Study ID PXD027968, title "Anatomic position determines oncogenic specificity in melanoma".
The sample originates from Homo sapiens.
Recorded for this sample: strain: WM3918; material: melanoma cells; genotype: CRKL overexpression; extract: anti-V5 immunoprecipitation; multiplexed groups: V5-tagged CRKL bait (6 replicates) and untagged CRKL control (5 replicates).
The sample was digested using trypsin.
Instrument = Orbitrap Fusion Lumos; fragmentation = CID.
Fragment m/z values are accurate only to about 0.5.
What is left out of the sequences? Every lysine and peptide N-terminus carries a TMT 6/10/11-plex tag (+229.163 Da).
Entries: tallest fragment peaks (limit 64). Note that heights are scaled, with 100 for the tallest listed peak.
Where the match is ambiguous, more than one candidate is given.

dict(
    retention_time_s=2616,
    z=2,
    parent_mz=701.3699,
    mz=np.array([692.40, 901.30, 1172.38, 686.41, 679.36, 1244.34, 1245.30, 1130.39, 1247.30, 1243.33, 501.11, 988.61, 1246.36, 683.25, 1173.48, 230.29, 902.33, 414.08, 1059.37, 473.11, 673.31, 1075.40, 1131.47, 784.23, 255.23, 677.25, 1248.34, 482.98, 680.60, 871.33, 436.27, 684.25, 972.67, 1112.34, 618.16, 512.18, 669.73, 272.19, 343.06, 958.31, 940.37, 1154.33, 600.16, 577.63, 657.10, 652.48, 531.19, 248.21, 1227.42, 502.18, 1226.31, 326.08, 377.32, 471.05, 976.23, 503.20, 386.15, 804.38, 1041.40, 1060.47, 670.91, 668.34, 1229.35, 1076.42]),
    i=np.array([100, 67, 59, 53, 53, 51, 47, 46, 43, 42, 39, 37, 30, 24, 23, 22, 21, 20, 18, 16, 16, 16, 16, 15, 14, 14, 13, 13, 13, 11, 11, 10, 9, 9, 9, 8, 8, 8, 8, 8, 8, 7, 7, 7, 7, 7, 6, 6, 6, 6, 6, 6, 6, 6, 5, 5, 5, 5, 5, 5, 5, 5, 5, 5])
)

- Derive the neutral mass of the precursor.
  First m/z − 1.00728, then × 2: 1400.725 Da.

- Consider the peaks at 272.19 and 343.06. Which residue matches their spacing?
  A residue mass of 71.04, that of alanine (A), matches the observed gap of 70.87.

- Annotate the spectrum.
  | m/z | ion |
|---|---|
| 272.19 | y2 +PR |
| 343.06 | y3 +A |
| 531.19 | y5 +ST |
| 618.16 | y6 +S |
| 804.38 | y7 +W |
| 901.30 | y8 +P |
| 1075.40 | y10 +SS |
| 414.08 | b2 +PS |
| 501.11 | b3 +S |
| 784.23 | b5 +PW |
| 871.33 | b6 +S |
| 958.31 | b7 +S |
| 1059.37 | b8 +T |
| 1130.39 | b9 +A |
| 1227.42 | b10 +P |
| 326.08 | y3-NH3 |
| 600.16 | y6-H2O |
| 482.98 | b3-H2O |
| 940.37 | b7-H2O |
| 1041.40 | b8-H2O |
| 1112.34 | b9-H2O |
| 386.15 | a2 |
| 473.11 | a3 |
| 692.40 | precursor-H2O²⁺ |
| 502.18 | b3 iso1 |
| 902.33 | y8 iso1 |
| 1060.47 | b8 iso1 |
| 1076.42 | y10 iso1 |
| 1131.47 | b9 iso1 |

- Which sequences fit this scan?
  PSSPWSSTAPR (prob. 0.99)

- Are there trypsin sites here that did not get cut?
  Zero missed sites.